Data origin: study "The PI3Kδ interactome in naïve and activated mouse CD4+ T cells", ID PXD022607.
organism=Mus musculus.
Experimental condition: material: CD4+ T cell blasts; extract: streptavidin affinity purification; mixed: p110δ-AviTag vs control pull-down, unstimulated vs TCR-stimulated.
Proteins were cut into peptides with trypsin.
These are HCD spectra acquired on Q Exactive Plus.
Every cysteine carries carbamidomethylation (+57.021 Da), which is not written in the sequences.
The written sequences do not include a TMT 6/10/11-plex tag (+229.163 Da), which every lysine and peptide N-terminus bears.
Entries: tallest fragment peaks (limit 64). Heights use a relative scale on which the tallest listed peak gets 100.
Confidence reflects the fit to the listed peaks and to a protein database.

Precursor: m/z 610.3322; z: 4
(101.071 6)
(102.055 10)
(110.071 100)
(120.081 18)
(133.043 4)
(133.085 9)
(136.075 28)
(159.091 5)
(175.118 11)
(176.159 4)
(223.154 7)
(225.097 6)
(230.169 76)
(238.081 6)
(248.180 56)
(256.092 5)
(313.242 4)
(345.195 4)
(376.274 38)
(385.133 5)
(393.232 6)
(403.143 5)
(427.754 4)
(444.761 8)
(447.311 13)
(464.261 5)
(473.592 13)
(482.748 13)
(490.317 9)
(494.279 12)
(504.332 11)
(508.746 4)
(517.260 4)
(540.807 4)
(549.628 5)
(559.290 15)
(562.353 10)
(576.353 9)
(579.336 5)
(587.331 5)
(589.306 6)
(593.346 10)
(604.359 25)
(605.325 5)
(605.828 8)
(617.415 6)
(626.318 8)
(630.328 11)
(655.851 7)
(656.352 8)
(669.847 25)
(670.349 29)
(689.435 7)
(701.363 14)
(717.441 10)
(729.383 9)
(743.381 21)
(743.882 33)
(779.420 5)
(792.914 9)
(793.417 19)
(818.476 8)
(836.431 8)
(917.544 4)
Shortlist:
#1 NYKSEEEFVHINNK - secure, 99%
PTMs: only the fixed ones
Calculated mass: 2437.3210 Da
Precursor mass error: -8.7 ppm
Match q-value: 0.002
Species: Mus musculus
Precursor neutral mass: 2437.300 Da
Fragment ions: 102.06 [E immonium]; 110.07 [H immonium]; 120.08 [F immonium]; 136.08 [Y immonium]; 230.17 [intact tag]; 376.27 [y1]; 427.75 [y5++]; 464.26 [internal-VHIN]; 490.32 [y2]; 540.81 [b5++]; 587.33 [y3-NH3]; 604.36 [y3]; 605.33 [b6++]; 605.83 [precursor-H2O++++]; 669.85 [b7++]; 670.35 [b7++ isotope]; 717.44 [y4]; 743.38 [b8++]; 743.88 [b8++ isotope]; 792.91 [b9++]